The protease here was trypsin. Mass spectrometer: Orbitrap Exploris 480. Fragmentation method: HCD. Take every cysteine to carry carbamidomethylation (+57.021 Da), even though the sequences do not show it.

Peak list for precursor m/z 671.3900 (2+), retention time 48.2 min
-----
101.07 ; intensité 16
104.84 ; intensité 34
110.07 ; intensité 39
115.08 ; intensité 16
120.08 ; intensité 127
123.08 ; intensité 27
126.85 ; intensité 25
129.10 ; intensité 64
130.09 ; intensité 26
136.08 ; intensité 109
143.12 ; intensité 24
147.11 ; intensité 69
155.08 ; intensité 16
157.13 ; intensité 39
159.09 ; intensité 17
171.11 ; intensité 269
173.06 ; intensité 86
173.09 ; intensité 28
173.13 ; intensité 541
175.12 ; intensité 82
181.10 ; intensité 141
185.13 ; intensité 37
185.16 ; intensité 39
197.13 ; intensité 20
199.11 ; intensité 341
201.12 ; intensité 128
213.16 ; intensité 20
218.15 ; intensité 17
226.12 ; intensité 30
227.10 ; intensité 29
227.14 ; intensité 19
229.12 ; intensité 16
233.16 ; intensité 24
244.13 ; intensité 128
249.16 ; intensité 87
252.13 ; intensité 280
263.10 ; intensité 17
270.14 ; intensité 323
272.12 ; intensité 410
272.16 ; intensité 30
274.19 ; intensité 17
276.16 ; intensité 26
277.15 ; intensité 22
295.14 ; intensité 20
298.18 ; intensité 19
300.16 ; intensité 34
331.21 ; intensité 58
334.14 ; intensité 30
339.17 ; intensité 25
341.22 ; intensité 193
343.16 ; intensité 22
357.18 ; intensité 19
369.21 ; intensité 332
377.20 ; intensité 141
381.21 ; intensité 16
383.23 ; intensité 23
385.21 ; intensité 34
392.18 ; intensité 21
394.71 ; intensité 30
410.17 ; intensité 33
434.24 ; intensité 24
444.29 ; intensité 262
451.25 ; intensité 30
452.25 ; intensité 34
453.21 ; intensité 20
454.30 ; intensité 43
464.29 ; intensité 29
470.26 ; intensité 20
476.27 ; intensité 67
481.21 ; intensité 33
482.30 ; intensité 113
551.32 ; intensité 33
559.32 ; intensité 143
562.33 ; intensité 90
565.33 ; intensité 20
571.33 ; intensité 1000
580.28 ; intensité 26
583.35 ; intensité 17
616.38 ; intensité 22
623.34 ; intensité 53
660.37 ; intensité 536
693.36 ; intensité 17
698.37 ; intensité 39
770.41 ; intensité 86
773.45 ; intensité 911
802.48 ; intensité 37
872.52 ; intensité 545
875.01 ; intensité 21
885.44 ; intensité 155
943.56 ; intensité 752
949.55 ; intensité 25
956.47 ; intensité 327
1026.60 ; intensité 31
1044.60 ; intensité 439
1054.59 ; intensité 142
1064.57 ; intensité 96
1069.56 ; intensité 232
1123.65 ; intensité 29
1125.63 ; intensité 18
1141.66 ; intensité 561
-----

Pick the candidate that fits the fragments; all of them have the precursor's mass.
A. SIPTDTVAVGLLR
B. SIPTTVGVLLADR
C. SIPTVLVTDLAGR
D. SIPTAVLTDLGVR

D = SIPTAVLTDLGVR.

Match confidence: confident
Identified fragments: 571.33 [y11 2+] | 773.45 [y7] | 943.56 [y9] | 1141.66 [y11] | 872.52 [y8] | 173.13 [a2] | 660.37 [y6] | 1044.60 [y10] | 199.11 [PT internal] | 369.21 [PTAV internal] | 270.14 [PTA internal] | 252.13 [PTA-H2O internal] | 171.11 [AV internal] | 444.29 [y4] | 559.32 [y5] | 181.10 [PT-H2O internal] | 201.12 [b2] | 482.30 [PTAVL internal] | 562.33 [y11-H2O 2+] | 175.12 [y1] | 331.21 [y3] | 185.16 [VL-CO internal] | 385.21 [DLGV internal] | 452.25 [b5-H2O] | 551.32 [b6-H2O] | 1026.60 [y10-H2O] | 272.16 [TAV internal] | 1123.65 [y11-H2O] | 173.09 [TA internal] | 143.12 [AV-CO internal] | 383.23 [IPTA internal] | 470.26 [b5] | 213.16 [VL internal] | 298.18 [b3] | 583.35 [PTAVLT internal] | 274.19 [y2] | 155.08 [TA-H2O internal] | 229.12 [DL internal] | 381.21 [b4-H2O]